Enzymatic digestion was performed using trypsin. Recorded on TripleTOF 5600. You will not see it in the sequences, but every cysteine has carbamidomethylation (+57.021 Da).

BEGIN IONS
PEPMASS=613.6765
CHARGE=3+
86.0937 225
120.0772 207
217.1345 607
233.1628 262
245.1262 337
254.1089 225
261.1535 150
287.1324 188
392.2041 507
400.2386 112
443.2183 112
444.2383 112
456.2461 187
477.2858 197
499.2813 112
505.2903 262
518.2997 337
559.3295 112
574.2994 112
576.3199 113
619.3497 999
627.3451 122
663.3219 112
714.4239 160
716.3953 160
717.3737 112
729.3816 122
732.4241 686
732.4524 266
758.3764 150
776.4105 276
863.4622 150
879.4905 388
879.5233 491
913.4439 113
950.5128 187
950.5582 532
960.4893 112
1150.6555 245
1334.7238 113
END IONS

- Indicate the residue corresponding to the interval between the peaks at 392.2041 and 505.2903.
  A residue mass of 113.0841, that of leucine or isoleucine (L/I), matches the observed gap of 113.0862.

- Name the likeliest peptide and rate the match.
  1. MIFIPSSIAFLTTLER	confident

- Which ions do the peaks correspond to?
  m/z 86.0937: immonium L/I
m/z 217.1345: a2
m/z 287.1324: y2-17
m/z 392.2041: b3
m/z 456.2461: int. PSSIA
m/z 505.2903: b4
m/z 518.2997: y4
m/z 619.3497: y5
m/z 714.4239: y6-18
m/z 732.4241: y6
m/z 758.3764: b7-18
m/z 776.4105: b7
m/z 879.4905: y7
m/z 950.5128: y8
m/z 1150.6555: y10
m/z 1334.7238: y12

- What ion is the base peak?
  Assignment for m/z 619.3497: y5, i.e. the last 5 residues (TTLER), charge 1+.